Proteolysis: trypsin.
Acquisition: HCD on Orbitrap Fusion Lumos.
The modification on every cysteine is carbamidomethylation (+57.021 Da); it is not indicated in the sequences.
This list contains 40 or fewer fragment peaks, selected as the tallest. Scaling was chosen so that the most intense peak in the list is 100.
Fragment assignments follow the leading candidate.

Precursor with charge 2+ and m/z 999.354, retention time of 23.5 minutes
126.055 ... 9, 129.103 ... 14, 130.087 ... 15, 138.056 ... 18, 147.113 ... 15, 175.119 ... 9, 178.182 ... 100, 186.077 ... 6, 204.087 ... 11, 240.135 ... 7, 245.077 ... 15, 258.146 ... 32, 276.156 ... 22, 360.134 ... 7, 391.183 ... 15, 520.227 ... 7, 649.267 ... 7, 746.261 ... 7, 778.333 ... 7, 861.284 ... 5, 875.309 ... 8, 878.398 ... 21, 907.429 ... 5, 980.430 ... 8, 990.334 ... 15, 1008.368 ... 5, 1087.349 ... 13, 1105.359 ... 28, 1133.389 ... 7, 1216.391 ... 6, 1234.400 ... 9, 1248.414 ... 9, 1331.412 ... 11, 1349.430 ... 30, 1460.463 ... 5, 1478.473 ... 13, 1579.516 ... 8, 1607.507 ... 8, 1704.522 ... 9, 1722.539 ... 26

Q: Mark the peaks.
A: 147.113 (y1 +K) | 276.156 (y2 +E) | 391.183 (y3 +D) | 520.227 (y4 +E) | 649.267 (y5 +E) | 1008.368 (y8 +DED) | 245.077 (b2 +ED) | 746.261 (b6) | 861.284 (b7 +D) | 990.334 (b8 +E) | 1105.359 (b9 +D) | 1234.400 (b10 +E) | 1349.430 (b11 +D) | 1478.473 (b12 +E) | 1607.507 (b13 +E) | 1722.539 (b14 +D) | 129.103 (y1-H2O) | 130.087 (y1-NH3) | 258.146 (y2-H2O) | 1087.349 (b9-H2O) | 1216.391 (b10-H2O) | 1331.412 (b11-H2O) | 1460.463 (b12-H2O) | 1704.522 (b14-H2O) | 1579.516 (a13)

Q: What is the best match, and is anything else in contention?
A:
#1 EDDDDRDEDEDEEDEK | 0.99

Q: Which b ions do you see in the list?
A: b2, b6, b7, b8, b9, b10, b11, b12, b13 and b14.

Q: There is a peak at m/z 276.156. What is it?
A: Identity of m/z 276.156: y2 - the last 2 residues (EK), charge 1+.

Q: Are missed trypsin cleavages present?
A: Yes: after R6 (1 in all).

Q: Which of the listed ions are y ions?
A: y1, y2, y3, y4, y5 and y8.